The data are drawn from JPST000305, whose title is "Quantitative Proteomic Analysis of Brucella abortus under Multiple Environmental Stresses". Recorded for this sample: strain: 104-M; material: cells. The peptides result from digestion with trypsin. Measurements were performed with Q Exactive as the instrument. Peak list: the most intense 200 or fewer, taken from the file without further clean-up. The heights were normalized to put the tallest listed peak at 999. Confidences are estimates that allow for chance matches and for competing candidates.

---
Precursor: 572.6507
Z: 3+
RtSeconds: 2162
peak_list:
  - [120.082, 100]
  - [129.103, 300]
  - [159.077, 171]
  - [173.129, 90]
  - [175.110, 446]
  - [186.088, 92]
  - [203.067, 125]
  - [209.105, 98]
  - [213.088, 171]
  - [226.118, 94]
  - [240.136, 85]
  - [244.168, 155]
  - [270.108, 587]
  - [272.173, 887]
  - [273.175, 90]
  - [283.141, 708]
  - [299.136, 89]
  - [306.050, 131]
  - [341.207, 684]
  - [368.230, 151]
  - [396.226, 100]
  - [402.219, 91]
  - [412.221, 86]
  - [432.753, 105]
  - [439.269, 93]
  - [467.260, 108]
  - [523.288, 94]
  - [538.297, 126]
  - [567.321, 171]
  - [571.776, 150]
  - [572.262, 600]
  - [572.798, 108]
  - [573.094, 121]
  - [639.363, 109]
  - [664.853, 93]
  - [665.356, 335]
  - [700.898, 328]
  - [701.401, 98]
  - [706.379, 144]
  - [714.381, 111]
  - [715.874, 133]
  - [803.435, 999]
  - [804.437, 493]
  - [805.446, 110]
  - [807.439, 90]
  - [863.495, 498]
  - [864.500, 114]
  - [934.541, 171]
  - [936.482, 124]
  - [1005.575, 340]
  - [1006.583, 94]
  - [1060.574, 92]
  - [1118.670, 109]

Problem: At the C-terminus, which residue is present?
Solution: Residue: lysine (K).

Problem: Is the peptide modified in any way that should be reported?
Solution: No, none.

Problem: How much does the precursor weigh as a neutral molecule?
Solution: Take the m/z, subtract 1.00728, multiply what remains by 3, and you get 1714.930 Da.

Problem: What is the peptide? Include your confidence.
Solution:
1) SDIPGQIAAPAKPEPPK 99%

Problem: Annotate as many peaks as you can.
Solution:
244.168  y2
567.321  y5
863.495  y8
934.541  y9
1005.575  y10
1118.670  y11
700.898  y14 2+
203.067  b2
129.103  y1-H2O
701.401  y14 2+ 13C
864.500  y8 13C
1006.583  y10 13C

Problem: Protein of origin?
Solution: Fimbrial subunit PilA (BruAb1_1640, Q57BM4), residues 85 to 101.

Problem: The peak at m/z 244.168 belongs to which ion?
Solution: m/z 244.168 is due to y2, that is, the last 2 residues (PK), charge 1+.